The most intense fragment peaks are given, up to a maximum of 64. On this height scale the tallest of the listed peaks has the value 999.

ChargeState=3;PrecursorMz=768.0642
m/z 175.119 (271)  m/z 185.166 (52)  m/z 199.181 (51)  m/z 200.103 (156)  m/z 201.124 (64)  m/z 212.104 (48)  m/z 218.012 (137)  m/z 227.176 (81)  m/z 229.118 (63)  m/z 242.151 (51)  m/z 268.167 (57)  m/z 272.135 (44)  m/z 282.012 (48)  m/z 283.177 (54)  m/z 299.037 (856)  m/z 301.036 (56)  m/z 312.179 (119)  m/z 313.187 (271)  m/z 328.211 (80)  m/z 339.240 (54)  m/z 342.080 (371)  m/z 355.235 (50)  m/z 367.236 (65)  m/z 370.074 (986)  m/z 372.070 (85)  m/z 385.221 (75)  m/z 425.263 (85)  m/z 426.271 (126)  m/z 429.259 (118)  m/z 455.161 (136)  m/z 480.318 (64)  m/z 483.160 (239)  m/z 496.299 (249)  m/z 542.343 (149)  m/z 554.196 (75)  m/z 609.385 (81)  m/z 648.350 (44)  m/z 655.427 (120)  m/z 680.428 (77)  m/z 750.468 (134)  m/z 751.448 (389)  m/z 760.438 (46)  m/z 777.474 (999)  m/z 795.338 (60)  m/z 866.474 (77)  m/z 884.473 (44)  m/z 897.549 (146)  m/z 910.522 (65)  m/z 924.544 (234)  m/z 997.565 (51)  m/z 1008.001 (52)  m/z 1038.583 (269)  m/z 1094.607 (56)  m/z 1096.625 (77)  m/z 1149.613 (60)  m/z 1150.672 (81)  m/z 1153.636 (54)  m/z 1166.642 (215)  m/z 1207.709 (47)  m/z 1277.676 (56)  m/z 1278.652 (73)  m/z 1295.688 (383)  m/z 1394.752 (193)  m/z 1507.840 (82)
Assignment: C[+47.9847]M[+15.9949]ALAQLLVEQNFPAIAIHR [probable]
Modified residues: trioxidation on C1 and oxidation on M2
Formula: C100H164N28O30S2
Error: +4.3 ppm
Share of listed intensity explained: 75%
Protein's organism: Homo sapiens
Residues the ladder does not order: C1-M2, Q6-L7
Identified fragments:
m/z 175.119 (271)(y1+)  m/z 185.166 (52)(none)  m/z 199.181 (51)(int LL-CO)  m/z 200.103 (156)(int AQ)  m/z 201.124 (64)(int VE-CO)  m/z 212.104 (48)(none)  m/z 218.012 (137)(none)  m/z 227.176 (81)(int LL)  m/z 229.118 (63)(int VE)  m/z 242.151 (51)(int QL)  m/z 268.167 (57)(none)  m/z 272.135 (44)(none)  m/z 282.012 (48)(none)  m/z 283.177 (54)(none)  m/z 299.037 (856)(b2+)  m/z 301.036 (56)(none)  m/z 312.179 (119)(y2+)  m/z 313.187 (271)(int LAQ)  m/z 328.211 (80)(none)  m/z 339.240 (54)(none)  m/z 342.080 (371)(a3+)  m/z 355.235 (50)(int QLL)  m/z 367.236 (65)(none)  m/z 370.074 (986)(b3+)  m/z 372.070 (85)(none)  m/z 385.221 (75)(none)  m/z 425.263 (85)(y3+)  m/z 426.271 (126)(int LAQL)  m/z 429.259 (118)(none)  m/z 455.161 (136)(a4+)  m/z 480.318 (64)(none)  m/z 483.160 (239)(b4+)  m/z 496.299 (249)(y4+)  m/z 542.343 (149)(none)  m/z 554.196 (75)(b5+)  m/z 609.385 (81)(y5+)  m/z 648.350 (44)(y11++)  m/z 655.427 (120)(none)  m/z 680.428 (77)(y6+)  m/z 750.468 (134)(none)  m/z 751.448 (389)(none)  m/z 760.438 (46)(none)  m/z 777.474 (999)(y7+)  m/z 795.338 (60)(b7+)  m/z 866.474 (77)(y15-NH3++)  m/z 884.473 (44)(none)  m/z 897.549 (146)(none)  m/z 910.522 (65)(y16++)  m/z 924.544 (234)(y8+)  m/z 997.565 (51)(none)  m/z 1008.001 (52)(none)  m/z 1038.583 (269)(y9+)  m/z 1094.607 (56)(none)  m/z 1096.625 (77)(none)  m/z 1149.613 (60)(y10-NH3+)  m/z 1150.672 (81)(none)  m/z 1153.636 (54)(none)  m/z 1166.642 (215)(y10+)  m/z 1207.709 (47)(none)  m/z 1277.676 (56)(y11-H2O+)  m/z 1278.652 (73)(y11-NH3+)  m/z 1295.688 (383)(y11+)  m/z 1394.752 (193)(y12+)  m/z 1507.840 (82)(y13+)

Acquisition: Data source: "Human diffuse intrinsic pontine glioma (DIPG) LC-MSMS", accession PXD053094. The material is from Homo sapiens. Recorded for this sample: material: anti-Flag immunoprecipitate from whole-cell lysate; extract: Flag affinity pull-down, SDS-PAGE gel bands. Proteins were cut into peptides with trypsin. Acquisition details: instrument Q Exactive HF, fragmentation HCD.